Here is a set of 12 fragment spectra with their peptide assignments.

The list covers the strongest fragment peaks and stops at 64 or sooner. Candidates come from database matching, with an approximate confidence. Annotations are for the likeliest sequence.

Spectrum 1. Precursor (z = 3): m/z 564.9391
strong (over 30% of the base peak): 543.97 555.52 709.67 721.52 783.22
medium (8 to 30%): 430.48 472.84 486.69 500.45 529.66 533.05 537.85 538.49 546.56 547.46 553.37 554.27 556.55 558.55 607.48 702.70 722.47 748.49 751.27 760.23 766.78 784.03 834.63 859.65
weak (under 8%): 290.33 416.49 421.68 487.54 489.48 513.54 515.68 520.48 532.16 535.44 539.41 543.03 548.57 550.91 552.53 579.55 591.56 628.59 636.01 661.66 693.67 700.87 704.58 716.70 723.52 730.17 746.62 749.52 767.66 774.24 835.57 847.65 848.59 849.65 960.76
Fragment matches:
- 290.33: y2 +DR
- 520.48: y4 +TE
- 607.48: y5 +S
- 721.52: y6 +N
- 834.63: y7 +I
- 486.69: y8^2 +H
- 550.91: y9^2 +E
- 579.55: y10^2 +G
- 636.01: y11^2 +I
- 709.67: y12^2 +F
- 783.22: y13^2 +M(+15.99)
- 859.65: b7
- 430.48: b7^2
- 543.97: b9^2 +IN
- 702.70: b12^2 +STE
- 760.23: b13^2 +D
- 751.27: b13-H2O^2
- 835.57: y7 13C
Peptide candidates:
* KM(+15.99)FIGEHINSTEDR [high]
Calculated mass: 1691.7937 Da | Precursor mass error: +1.0 ppm

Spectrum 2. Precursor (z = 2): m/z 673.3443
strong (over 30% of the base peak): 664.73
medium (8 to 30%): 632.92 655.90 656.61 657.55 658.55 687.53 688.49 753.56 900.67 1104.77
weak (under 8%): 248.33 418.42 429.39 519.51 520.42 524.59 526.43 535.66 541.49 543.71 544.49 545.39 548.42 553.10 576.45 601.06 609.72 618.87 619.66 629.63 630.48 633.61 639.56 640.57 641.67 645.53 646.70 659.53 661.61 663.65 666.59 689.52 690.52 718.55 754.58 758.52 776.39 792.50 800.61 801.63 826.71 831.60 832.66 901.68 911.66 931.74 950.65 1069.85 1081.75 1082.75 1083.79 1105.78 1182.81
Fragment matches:
- 248.33: y2 +TK
- 519.51: y5 +TGL
- 666.59: y6 +F
- 753.56: y7 +S
- 900.67: y8 +F
- 1104.77: y10 +GM(+15.99)
- 553.10: y10^2
- 429.39: b4-NH3
- 576.45: b5-NH3
- 1081.75: b10-NH3
- 664.73: prec-H2O^2
- 520.42: y5 13C
- 754.58: y7 13C
- 901.68: y8 13C
- 1082.75: b10-NH3 13C
- 1105.78: y10 13C
Peptide candidates:
* QIGM(+15.99)FSFTGLTK [high]
Calculated mass: 1344.6748 Da | Precursor mass error: -0.5 ppm

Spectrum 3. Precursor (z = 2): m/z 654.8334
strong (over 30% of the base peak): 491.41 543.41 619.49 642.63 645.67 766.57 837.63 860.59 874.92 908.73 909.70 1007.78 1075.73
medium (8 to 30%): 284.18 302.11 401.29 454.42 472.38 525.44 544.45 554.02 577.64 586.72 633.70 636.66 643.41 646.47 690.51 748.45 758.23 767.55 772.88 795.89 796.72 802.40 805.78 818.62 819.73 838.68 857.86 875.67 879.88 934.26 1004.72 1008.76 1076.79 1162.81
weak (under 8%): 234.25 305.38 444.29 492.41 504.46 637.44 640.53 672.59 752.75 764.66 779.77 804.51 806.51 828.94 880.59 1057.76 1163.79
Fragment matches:
- 234.25: y2 +SK
- 305.38: y3 +A
- 491.41: y4 +W
- 619.49: y5 +Q
- 766.57: y6 +F
- 837.63: y7 +A
- 908.73: y8 +A
- 1007.78: y9 +V
- 504.46: y9^2
- 554.02: y10^2 +V
- 401.29: b4
- 472.38: b5 +A
- 543.41: b6 +A
- 690.51: b7 +F
- 818.62: b8 +Q
- 1004.72: b9 +W
- 1075.73: b10 +A
- 1162.81: b11 +S
- 454.42: b5-H2O
- 525.44: b6-H2O
- 672.59: b7-H2O
- 1057.76: b10-H2O
- 444.29: a5
- 645.67: prec-H2O^2
- 492.41: y4 13C
- 544.45: b6 13C
- 767.55: y6 13C
- 819.73: b8 13C
- 838.68: y7 13C
- 909.70: y8 13C
- 1008.76: y9 13C
- 1076.79: b10 13C
- 1163.79: b11 13C
Peptide candidates:
* DSVVAAFQWASK [high]
Calculated mass: 1307.6510 Da | Precursor mass error: +1.0 ppm

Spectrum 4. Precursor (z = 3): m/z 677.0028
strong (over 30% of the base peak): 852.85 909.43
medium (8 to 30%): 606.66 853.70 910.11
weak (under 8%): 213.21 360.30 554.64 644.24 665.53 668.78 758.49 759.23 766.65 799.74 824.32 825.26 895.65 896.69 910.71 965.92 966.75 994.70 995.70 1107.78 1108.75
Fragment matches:
- 824.32: y14^2
- 852.85: y15^2 +G
- 965.92: y17^2 +LI
- 606.66: y16^3 or y10-H2O^2
Peptide candidates:
* VLIGMDVAASEFYNEKDK [fairly high]
Calculated mass: 2027.9874 Da | Precursor mass error: -0.4 ppm

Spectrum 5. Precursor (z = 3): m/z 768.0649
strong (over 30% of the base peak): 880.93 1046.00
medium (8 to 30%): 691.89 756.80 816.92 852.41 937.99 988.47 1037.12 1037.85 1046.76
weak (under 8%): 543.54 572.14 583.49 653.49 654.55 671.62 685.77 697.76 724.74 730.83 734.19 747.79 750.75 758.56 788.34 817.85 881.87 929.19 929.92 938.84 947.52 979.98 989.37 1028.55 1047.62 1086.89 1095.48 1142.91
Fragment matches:
- 816.92: y16^2
- 852.41: y17^2 +A
- 880.93: y18^2 +G
- 988.47: y20^2 +TN
- 1046.00: y21^2 +D
- 1095.48: y22^2 +V
Peptide candidates:
* LVDTNGAGDAFVGGFLSHLVQGK [high]
Calculated mass: 2301.1753 Da | Precursor mass error: -1.1 ppm

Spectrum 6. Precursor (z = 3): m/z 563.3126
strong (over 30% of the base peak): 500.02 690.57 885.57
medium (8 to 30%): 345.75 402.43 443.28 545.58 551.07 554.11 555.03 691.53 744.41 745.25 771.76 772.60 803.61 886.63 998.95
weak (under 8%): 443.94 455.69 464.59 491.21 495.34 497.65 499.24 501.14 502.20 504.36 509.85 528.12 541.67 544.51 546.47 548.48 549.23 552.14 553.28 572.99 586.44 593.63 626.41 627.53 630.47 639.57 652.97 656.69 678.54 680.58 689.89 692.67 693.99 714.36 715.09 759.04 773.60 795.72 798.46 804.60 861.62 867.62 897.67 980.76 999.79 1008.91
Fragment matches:
- 690.57: y6
- 345.75: y6^2
- 803.61: y7 +L
- 402.43: y7^2
- 744.41: y13^2
- 772.60: b7
- 885.57: b8 +L
- 443.28: b8^2
- 500.02: b9^2 +L
- 548.48: b10^2 +P
- 771.76: b14^2
- 867.62: b8-H2O
- 691.53: y6 13C
- 773.60: b7 13C
- 804.60: y7 13C
- 886.63: b8 13C
Peptide candidates:
* SIEELEALLPEGFLK [fairly high]
Calculated mass: 1686.9080 Da | Precursor mass error: +4.7 ppm | Protein match: UDP-glycosyltransferases domain-containing protein (SELMODRAFT_12427, D8SW67) | Location: 198-212

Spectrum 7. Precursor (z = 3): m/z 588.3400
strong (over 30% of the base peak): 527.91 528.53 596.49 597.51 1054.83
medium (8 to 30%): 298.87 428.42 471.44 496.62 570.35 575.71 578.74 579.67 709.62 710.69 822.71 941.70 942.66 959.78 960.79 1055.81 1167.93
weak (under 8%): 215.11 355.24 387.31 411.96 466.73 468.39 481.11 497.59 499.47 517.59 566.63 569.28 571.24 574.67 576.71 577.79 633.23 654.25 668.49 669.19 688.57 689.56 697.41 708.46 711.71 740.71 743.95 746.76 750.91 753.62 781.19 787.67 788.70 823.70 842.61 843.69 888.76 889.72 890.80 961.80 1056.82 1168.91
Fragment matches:
- 499.47: y5
- 596.49: y6 +P
- 709.62: y7 +I
- 822.71: y8 +I
- 411.96: y8^2
- 842.61: b8
- 941.70: b9 +V
- 471.44: b9^2
- 1054.83: b10 +I
- 527.91: b10^2
- 1167.93: b11 +I
- 633.23: b12^2 +P
- 746.76: b15^2 +AGV
- 298.87: y6^2 or b6-H2O^2
- 428.42: y4 or b4
- 575.71: y11^2 or b11-H2O^2
- 597.51: y6 13C
- 823.70: y8 13C
- 843.69: b8 13C
- 942.66: b9 13C
- 1055.81: b10 13C
- 1168.91: b11 13C
Peptide candidates:
* DALKDADLVIIPAGVPR [high]
Calculated mass: 1761.9989 Da | Precursor mass error: -0.4 ppm

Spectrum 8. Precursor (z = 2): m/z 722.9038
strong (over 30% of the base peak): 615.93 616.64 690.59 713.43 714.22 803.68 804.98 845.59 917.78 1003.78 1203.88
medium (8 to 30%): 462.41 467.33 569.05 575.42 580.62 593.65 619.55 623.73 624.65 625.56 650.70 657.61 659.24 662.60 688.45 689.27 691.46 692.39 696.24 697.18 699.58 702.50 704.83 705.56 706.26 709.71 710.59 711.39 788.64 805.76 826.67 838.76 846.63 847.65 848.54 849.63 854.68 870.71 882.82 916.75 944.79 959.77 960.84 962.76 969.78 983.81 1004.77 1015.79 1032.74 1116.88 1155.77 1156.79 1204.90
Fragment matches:
- 462.41: y4
- 575.42: y5 +L
- 690.59: y6 +D
- 803.68: y7 +L
- 916.75: y8 +I
- 1003.78: y9 +S
- 1116.88: y10 +L
- 1203.88: y11 +S
- 870.71: b8
- 983.81: b9 +L
- 714.22: prec-H2O^2
- 691.46: y6 13C
- 1004.77: y9 13C
- 1204.90: y11 13C
Peptide candidates:
* LQSLSILDLSNNK [high]
Calculated mass: 1443.7933 Da | Precursor mass error: -0.2 ppm

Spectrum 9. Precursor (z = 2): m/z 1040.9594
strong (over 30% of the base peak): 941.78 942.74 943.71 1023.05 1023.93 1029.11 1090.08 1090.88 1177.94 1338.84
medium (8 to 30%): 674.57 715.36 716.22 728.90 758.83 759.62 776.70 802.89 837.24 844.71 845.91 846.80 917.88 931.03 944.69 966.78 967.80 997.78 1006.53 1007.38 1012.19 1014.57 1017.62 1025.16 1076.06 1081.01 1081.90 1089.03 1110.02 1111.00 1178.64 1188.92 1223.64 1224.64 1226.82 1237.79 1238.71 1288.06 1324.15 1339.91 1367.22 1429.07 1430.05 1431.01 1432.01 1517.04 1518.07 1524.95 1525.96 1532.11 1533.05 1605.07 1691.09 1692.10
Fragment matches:
- 776.70: y8
- 1237.79: y12
- 1338.84: y13 +T
- 1524.95: y14 +W
- 844.71: b7
- 1177.94: b10 +SDM
- 1017.62: y10-H2O
- 1238.71: y12 13C
- 1339.91: y13 13C
- 1525.96: y14 13C
Peptide candidates:
* DNLTLWTSDMQEEGAGEGK [fairly high]
Calculated mass: 2079.9055 Da | Precursor mass error: -0.6 ppm | Protein match: 14-3-3 domain-containing protein (SELMODRAFT_184464, D8R448) | Location: 229-247

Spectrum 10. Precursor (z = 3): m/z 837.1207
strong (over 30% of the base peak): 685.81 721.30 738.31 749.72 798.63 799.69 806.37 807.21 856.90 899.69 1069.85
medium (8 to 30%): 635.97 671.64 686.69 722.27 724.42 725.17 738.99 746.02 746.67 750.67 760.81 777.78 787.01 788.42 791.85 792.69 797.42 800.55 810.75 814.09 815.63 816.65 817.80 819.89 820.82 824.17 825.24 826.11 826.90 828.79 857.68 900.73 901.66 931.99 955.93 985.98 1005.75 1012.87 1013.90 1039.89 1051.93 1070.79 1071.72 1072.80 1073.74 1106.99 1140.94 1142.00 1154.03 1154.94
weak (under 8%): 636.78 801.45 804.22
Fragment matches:
- 798.63: y8
- 899.69: y9 +T
- 1012.87: y10 +I
- 1069.85: y11 +G
- 1140.94: y12 +A
- 685.81: b12^2
- 721.30: b13^2 +A
- 749.72: b14^2 +G
- 806.37: b15^2 +I
- 856.90: b16^2 +T
- 955.93: b18^2 +PT
- 1154.03: b22^2
- 799.69: y8 13C
- 900.73: y9 13C
- 1070.79: y11 13C
- 1142.00: y12 13C
Peptide candidates:
* LKNHPDGFYVVVAGITPTPLGEGK [fairly high]
Calculated mass: 2508.3377 Da | Precursor mass error: +1.0 ppm | Protein match: formate--tetrahydrofolate ligase (SELMODRAFT_411965, D8RJL4) | Location: 10-33

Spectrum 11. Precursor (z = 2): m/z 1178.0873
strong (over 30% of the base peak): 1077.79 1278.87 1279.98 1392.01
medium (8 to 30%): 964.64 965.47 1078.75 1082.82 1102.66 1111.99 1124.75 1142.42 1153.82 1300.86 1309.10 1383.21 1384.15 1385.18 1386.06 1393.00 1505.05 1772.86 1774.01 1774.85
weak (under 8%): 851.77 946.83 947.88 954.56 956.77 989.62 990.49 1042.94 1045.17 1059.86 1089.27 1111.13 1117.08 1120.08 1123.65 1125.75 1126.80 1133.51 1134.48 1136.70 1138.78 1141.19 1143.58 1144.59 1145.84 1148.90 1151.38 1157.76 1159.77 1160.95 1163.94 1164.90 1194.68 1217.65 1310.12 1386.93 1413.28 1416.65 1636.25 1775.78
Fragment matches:
- 954.56: y8
- 1082.82: y10 +GA
- 1278.87: y12 +PV
- 1392.01: y13 +L
- 1505.05: y14 +I
- 956.77: y17^2 +EFM
- 964.64: b8
- 1077.79: b9 +L
- 1059.86: b9-H2O
- 1157.76: b10-NH3
- 965.47: b8 13C
- 1078.75: b9 13C
- 1279.98: y12 13C
- 1393.00: y13 13C
Peptide candidates:
* LAMQEFMILPVGAETFAEAMR [fairly high]
Calculated mass: 2354.1473 Da | Precursor mass error: +5.4 ppm

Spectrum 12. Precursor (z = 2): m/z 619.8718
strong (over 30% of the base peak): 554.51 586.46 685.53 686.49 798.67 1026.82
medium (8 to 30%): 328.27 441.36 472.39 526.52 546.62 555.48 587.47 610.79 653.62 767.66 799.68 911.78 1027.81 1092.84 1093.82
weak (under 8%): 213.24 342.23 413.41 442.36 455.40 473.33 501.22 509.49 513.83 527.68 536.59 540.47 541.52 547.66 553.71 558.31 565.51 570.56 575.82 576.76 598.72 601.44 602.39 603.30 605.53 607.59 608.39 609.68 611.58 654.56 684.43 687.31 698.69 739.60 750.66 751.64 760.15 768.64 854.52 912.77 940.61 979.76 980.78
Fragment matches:
- 472.39: y4
- 586.46: y5 +N
- 685.53: y6 +V
- 798.67: y7 +I
- 911.78: y8 +L
- 1026.82: y9 +D
- 570.56: y10^2 +L
- 213.24: b2 +VL
- 328.27: b3 +D
- 441.36: b4 +L
- 554.51: b5 +I
- 653.62: b6 +V
- 767.66: b7 +N
- 979.76: b9 +PD
- 1092.84: b10 +I
- 455.40: y4-NH3
- 536.59: b5-H2O
- 750.66: b7-NH3
- 413.41: a4
- 526.52: a5
- 739.60: a7
- 610.79: prec-H2O^2
- 442.36: b4 13C
- 473.33: y4 13C
- 555.48: b5 13C
- 587.47: y5 13C
- 654.56: b6 13C
- 686.49: y6 13C
- 751.64: b7-NH3 13C
- 768.64: b7 13C
- 799.68: y7 13C
- 912.77: y8 13C
- 980.78: b9 13C
- 1027.81: y9 13C
- 1093.82: b10 13C
Peptide candidates:
* VLDLIVNPDIK [high]
Calculated mass: 1237.7282 Da | Precursor mass error: +0.7 ppm

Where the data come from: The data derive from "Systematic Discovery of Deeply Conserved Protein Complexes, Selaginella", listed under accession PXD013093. The sample originates from Selaginella moellendorffii. Cleavage enzyme: trypsin. Data were collected on Orbitrap Fusion Lumos. Low-resolution MS/MS; allow 0.5 m/z on fragment masses.